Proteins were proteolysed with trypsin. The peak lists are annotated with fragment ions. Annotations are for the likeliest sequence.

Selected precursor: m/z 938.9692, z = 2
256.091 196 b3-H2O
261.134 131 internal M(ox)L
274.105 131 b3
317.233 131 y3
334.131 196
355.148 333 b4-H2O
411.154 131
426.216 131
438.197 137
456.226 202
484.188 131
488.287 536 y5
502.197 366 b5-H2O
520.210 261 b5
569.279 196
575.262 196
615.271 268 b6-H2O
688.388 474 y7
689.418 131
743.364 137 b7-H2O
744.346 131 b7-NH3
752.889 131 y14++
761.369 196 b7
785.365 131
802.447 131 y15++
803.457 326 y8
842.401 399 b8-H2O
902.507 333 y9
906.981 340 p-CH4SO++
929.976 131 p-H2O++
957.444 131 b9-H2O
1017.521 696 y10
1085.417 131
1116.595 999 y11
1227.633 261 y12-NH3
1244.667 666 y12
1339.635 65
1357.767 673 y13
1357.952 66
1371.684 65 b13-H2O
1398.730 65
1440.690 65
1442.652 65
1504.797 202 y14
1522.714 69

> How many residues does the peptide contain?
18 residues long.

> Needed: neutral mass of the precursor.
That works out to 1875.924 Da: (m/z − 1.00728) × 2.

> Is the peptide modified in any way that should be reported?
Yes. Mods: oxidation on M5.

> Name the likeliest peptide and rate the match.
EGSVM(ox)LQVDVDTVNGGLK, 99%

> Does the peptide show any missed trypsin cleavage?
No site was missed.

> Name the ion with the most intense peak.
The peak at m/z 1116.595 belongs to y11, i.e. the last 11 residues (VDVDTVNGGLK), charge 1+.

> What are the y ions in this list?
y3, y5, y7, y8, y9, y10, y11, y12, y13, y14 and y15.